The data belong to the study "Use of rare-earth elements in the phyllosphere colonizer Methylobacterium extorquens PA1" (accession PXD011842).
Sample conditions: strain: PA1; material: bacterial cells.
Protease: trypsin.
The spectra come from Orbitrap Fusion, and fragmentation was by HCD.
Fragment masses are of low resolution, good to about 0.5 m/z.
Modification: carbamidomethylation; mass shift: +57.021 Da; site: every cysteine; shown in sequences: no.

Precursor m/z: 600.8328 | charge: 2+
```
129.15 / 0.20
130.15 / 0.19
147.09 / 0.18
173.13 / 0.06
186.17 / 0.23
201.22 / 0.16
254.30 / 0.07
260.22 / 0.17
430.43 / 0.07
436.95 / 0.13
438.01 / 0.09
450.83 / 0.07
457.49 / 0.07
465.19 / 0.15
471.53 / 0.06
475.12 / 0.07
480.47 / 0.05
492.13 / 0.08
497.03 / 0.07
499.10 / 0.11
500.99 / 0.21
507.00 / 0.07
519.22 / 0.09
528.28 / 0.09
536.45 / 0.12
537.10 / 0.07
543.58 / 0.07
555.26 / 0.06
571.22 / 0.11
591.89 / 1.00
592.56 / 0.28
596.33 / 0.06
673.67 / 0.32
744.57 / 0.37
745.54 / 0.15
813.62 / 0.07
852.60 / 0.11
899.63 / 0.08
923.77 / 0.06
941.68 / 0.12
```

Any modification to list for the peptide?
None to report.

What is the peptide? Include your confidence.
EAAGKAGGEVAIK
Match confidence: 99%

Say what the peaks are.
y1-H2O	129.15
y1	147.09
a2	173.13
b2	201.22
b3-H2O	254.30
y2	260.22
y4	430.43
y9(2+)	436.95
b5	457.49
b11(2+)	471.53
y11-H2O(2+)	492.13
y11(2+)	500.99
b6	528.28
y12(2+)	536.45
precursor-H2O(2+)	591.89
y7	673.67
y8	744.57
y8 13C	745.54
b10-H2O	852.60
b11-H2O	923.77
b11	941.68

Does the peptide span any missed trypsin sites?
1, on the C-terminal side of K5.

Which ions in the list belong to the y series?
y1, y2, y4, y7, y8, y9, y11 and y12.

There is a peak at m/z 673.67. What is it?
It is y7 at m/z 673.67: the last 7 residues (GGEVAIK), charge 1+.